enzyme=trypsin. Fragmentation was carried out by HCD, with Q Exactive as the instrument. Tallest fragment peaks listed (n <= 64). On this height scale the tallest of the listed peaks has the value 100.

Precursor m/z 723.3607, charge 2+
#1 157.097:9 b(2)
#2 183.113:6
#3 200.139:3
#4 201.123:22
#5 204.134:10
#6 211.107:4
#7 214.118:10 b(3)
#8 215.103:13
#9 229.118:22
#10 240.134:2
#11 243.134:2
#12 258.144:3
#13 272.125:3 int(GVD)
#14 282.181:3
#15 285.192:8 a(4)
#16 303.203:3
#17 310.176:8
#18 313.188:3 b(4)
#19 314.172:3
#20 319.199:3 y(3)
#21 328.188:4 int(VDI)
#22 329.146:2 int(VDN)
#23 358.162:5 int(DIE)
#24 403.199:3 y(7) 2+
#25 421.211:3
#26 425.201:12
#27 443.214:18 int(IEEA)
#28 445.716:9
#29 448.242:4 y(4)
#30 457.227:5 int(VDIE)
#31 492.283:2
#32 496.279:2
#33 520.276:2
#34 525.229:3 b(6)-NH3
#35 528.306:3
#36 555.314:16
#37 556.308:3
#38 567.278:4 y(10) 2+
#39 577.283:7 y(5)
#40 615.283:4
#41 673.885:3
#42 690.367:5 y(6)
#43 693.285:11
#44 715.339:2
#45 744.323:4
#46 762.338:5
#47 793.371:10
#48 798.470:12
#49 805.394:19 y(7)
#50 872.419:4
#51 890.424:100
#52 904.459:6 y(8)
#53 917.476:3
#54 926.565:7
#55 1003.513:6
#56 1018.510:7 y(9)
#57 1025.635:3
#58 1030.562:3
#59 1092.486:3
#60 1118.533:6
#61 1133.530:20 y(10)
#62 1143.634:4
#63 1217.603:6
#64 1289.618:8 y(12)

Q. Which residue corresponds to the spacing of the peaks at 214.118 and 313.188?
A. It works out to 99.070, which fits valine (V) (residue mass 99.068).

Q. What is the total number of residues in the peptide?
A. Number of residues: 14.

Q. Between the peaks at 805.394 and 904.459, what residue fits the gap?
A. The match is valine (V): gap 99.065, residue mass 99.068.

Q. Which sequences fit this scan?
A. GVGVDNVDIEEATK
Match confidence: 0.99

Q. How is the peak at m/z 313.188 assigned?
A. The identity of the m/z 313.188 peak is b(4): the first 4 residues (GVGV), charge 1+.

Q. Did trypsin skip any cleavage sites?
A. None present.

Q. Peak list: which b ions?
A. b2, b3 and b4.